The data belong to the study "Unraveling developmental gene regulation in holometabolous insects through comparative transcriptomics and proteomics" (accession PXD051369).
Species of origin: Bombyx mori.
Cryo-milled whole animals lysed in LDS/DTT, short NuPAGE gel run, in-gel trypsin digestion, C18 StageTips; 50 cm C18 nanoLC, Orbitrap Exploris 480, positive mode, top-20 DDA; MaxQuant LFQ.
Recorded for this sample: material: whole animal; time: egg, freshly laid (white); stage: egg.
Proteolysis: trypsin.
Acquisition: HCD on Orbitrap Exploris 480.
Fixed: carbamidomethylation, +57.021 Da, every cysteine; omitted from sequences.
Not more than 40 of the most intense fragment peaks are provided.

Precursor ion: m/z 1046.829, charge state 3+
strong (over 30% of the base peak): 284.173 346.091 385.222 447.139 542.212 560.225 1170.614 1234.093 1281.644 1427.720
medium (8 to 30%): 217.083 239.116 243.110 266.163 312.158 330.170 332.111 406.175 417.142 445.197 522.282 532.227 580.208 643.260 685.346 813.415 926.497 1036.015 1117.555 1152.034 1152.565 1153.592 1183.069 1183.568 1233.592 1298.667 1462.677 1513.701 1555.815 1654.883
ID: ITDDDLTMYWDDVKEQPFLQYHTHK
Probability: 0.99
Lower-ranked matches: none
Mods: none
Formula: C142H204N34O45S
Calculated monoisotopic mass: 3137.4441 Da
Share of listed intensity explained: 89%
Bonds covered: 19 of 24
Measured neutral mass: 3137.465 Da
Explained peaks:
- 284.173: y2
- 385.222: y3
- 522.282: y4
- 685.346: y5
- 813.415: y6
- 926.497: y7
- 1170.614: y9
- 1298.667: y10
- 1427.720: y11
- 1555.815: y12
- 1654.883: y13
- 1036.015: y16++
- 1117.555: y17++
- 1183.069: y18++
- 1233.592: y19++
- 1462.677: y23++
- 330.170: b3
- 445.197: b4
- 560.225: b5
- 266.163: y2-H2O
- 1153.592: y9-NH3
- 1281.644: y10-NH3
- 312.158: b3-H2O
- 542.212: b5-H2O
- 532.227: a5
- 217.083: int TD
- 239.116: int HT
- 332.111: int TDD
- 346.091: int DDD
- 417.142: int WDD
- 447.139: int TDDD
- 580.208: int YWDD
- 1183.568: y18++ isotope
- 1234.093: y19++ isotope